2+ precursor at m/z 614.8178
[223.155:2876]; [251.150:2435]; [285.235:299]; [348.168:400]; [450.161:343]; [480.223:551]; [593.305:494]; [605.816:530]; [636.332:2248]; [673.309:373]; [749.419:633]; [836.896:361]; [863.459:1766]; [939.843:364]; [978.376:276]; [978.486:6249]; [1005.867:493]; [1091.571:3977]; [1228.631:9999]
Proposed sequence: HLDNIGTTTTR
ID confidence: firm, 99%
Mods: none
Chemical formula: C50H85N17O19
Monoisotopic mass: 1227.6208 Da
Matched intensity: 93%
Bond coverage: 5 of 10
Protein: Transcription initiation factor IIF subunit alpha (TFG1, P41895)
Residues: 427-437
Protein's organism: Saccharomyces cerevisiae
Neutral mass: 1227.621 Da
Stretches of unproven order: G6-R11
Explained peaks: {"y6": 636.332, "y7": 749.419, "y8": 863.459, "y9": 978.486, "y10": 1091.571, "b2": 251.150, "b4": 480.223, "b5": 593.305, "b3-H2O": 348.168, "a2": 223.155, "precursor-H2O²⁺": 605.816, "precursor": 1228.631}

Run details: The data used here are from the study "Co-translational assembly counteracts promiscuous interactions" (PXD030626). The sample was taken from Saccharomyces cerevisiae. Sample details: material: affinity pull-down eluate. Digestion of the proteins employed trypsin. These spectra were measured on Orbitrap Fusion Lumos. Processing: isotope clusters collapsed and converted to charge 1; other peaks left as measured.